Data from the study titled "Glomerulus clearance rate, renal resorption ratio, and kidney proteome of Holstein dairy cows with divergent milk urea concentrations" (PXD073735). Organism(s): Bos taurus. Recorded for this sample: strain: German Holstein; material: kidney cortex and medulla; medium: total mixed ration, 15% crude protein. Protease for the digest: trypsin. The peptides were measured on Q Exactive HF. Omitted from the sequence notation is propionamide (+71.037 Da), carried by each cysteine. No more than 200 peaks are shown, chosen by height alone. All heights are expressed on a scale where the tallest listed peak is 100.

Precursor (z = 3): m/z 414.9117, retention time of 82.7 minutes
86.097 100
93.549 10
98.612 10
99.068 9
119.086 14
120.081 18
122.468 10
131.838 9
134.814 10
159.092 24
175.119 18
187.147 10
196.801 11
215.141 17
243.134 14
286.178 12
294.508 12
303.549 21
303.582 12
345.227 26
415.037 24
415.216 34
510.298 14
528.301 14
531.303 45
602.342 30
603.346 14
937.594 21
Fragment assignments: 175.119 -> y(1) +R, 345.227 -> y(3) +GL, 531.303 -> y(4) +W, 602.342 -> y(5) +A, 286.178 -> b(3) +TAI, 528.301 -> b(5) +EI, 510.298 -> b(5)-H2O, 215.141 -> internal IE-CO, 243.134 -> internal IE, 86.097 -> imm(L/I), 159.092 -> imm(W), 603.346 -> y(5) isotope
Interpretation: TAIEILAWGLR (98%)
Elemental formula: C58H95N15O15 | Theoretical neutral mass: 1241.7132 Da | Explained intensity: 58% | Bonds covered: 6 of 10 | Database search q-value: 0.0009 | Source protein: Dysferlin (DYSF, A6QQP7) | Species: Bos taurus | Measured neutral mass: 1241.713 Da